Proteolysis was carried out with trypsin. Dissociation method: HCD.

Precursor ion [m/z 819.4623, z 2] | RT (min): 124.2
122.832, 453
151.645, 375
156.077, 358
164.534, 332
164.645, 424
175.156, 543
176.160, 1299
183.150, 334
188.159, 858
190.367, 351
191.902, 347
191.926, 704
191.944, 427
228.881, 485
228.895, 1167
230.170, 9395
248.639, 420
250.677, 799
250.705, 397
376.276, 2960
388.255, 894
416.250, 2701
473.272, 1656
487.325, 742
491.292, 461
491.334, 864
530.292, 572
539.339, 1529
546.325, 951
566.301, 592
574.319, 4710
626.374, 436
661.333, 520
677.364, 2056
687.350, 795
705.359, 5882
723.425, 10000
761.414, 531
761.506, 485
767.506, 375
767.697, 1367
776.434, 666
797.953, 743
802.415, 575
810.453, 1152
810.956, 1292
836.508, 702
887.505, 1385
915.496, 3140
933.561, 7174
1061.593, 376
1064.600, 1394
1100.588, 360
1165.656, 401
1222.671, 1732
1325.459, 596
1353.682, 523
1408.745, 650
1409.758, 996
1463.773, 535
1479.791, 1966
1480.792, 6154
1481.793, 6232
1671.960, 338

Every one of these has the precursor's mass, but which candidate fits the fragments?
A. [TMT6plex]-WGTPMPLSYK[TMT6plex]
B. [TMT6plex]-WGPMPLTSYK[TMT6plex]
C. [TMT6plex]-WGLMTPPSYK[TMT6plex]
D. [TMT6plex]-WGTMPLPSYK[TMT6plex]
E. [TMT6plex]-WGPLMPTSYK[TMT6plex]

D, peptide [TMT6plex]-WGTMPLPSYK[TMT6plex].

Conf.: 0.99
Fragment assignments:
230.170 → whole tag
376.276 → y1
388.255 → a1
416.250 → b1
473.272 → b2
539.339 → y2
546.325 → a3
574.319 → b3
626.374 → y3
677.364 → a4
687.350 → b4-H2O
705.359 → b4
723.425 → y4
802.415 → b5
810.453 → prec-H2O 2+
810.956 → prec-H2O 2+ M+1
836.508 → y5
887.505 → a6
915.496 → b6
933.561 → y6
1064.600 → y7
1165.656 → y8
1222.671 → y9